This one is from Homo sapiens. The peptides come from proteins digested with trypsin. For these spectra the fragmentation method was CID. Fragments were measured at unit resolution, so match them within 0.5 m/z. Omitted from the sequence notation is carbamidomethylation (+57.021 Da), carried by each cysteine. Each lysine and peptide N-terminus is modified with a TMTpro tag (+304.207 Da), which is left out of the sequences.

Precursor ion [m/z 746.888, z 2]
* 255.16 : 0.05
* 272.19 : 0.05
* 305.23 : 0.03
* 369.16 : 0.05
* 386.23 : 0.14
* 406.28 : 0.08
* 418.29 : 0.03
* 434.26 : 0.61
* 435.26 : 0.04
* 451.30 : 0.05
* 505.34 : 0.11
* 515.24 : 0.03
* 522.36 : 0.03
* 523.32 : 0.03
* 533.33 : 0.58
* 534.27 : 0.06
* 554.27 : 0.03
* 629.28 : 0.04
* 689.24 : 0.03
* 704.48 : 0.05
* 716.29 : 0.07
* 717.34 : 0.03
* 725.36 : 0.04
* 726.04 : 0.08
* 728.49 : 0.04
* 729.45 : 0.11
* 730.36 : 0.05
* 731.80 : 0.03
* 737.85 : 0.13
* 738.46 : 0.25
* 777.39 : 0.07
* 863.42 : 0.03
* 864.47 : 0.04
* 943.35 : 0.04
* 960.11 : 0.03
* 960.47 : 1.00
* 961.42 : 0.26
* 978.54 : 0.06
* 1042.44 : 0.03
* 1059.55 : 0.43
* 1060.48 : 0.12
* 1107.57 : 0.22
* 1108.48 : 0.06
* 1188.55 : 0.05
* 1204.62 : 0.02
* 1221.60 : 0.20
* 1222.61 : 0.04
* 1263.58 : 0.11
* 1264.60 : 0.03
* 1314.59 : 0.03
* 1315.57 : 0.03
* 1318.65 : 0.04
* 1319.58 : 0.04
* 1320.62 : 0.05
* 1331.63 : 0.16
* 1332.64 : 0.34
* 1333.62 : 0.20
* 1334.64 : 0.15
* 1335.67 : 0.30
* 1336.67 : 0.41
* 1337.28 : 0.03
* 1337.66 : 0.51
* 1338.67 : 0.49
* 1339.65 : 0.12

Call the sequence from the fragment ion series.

The uncharged mass of the precursor at m/z 746.888 (2+) is 1491.761 Da.

Starting from water plus a proton (19.018), the y series reads from the C-terminus:
y2 272.19: +253.17 = tentatively P + R, order unknown
y3 386.23: +114.04 = N
y5 629.28: +243.05 = tentatively D + Q, or E + N, or G + W, or R + S, order unknown
y6 716.29: +87.01 = S
y7 863.42: +147.13 = F
y8 960.47: +97.05 = P
y9 1059.55: +99.08 = V
Difference between MH+ and the last y ion: 433.22 = E with the terminal +304.21

b ions, from the N-terminus, starting at a proton (1.007):
b1 434.26: +433.25 = E with the terminal +304.21
b2 533.33: +99.07 = V
b4 777.39: +244.06 = tentatively D + E, or F + P, or L/I + M, or M(+15.99) + P, order unknown
b5 864.47: +87.08 = S
b6 978.54: +114.07 = N
b7 1107.57: +129.03 = E
b8 1221.60: +114.03 = N
b9 1318.65: +97.05 = P
Interval from the last b ion to the full peptide (MH+ less H2O): 156.11 = R

Assigned peptide EVPFSNENPR, theoretical mass 1491.764 Da.

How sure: 0.99
Fragment matches: 272.19: y2 | 386.23: y3 | 629.28: y5 | 716.29: y6 | 863.42: y7 | 960.47: y8 | 1059.55: y9 | 434.26: b1 | 533.33: b2 | 777.39: b4 | 864.47: b5 | 978.54: b6 | 1107.57: b7 | 1221.60: b8 | 1318.65: b9 | 255.16: y2-NH3 | 369.16: y3-NH3 | 943.35: y8-NH3 | 1042.44: y9-NH3 | 1204.62: b8-NH3 | 406.28: a1 | 505.34: a2 | 737.85: p-H2O++ | 435.26: b1 13C | 534.27: b2 13C | 717.34: y6 13C | 961.42: y8 13C | 1060.48: y9 13C | 1108.48: b7 13C | 1222.61: b8 13C | 1319.58: b9 13C